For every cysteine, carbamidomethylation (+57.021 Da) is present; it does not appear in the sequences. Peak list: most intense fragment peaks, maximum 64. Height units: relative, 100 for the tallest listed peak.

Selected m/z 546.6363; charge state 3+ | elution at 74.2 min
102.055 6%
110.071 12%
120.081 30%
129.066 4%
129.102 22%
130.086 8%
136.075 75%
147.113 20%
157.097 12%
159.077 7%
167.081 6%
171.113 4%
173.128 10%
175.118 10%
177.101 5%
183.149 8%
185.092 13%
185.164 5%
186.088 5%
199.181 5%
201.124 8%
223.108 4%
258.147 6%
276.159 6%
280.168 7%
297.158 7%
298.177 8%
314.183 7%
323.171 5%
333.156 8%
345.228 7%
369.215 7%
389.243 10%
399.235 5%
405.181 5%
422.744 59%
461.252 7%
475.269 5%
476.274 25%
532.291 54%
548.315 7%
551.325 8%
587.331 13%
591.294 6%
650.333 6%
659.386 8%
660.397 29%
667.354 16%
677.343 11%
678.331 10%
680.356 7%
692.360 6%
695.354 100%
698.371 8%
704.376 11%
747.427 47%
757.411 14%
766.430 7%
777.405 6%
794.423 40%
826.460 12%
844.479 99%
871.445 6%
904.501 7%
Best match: KGQFAYVPSLASLEK (99%)
Precursor mass error: +2.8 ppm | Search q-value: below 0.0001 | Organism: Toxoplasma gondii | Precursor neutral mass: 1636.887 Da | Order not shown by the fragments: K1-Q3, L10-A11
Identified fragments: 695.354 is b6, 844.479 is y8, 136.075 is immonium Y, 422.744 is y8^2+, 532.291 is b5, 747.427 is y7, 794.423 is b7, 120.081 is immonium F, 660.397 is y6, 476.274 is y4, 129.102 is y1-H2O, 147.113 is y1, 667.354 is a6, 185.092 is PS internal, 826.460 is y8-H2O, 157.097 is PS-CO internal, 677.343 is b6-H2O, 678.331 is b6-NH3, 389.243 is y3, 173.128 is SL-CO internal, 298.177 is PSL internal, 201.124 is SL internal, 130.086 is y1-NH3, 333.156 is GQF internal, 766.430 is a7, 461.252 is b4, 314.183 is b3, 159.077 is AS internal, 280.168 is PSL-H2O internal, 297.158 is b3-NH3, 369.215 is PSLA internal, 258.147 is y2-H2O, 167.081 is PS-H2O internal, 102.055 is immonium E, 276.159 is y2, 777.405 is b7-NH3, 186.088 is GQ internal

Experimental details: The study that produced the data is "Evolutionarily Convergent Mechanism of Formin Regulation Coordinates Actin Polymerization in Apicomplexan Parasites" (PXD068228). Derived from Toxoplasma gondii ME49. Recorded for this sample: strain: ME49; extract: in-gel tryptic digest. Digest: trypsin. Data were collected on Orbitrap Eclipse.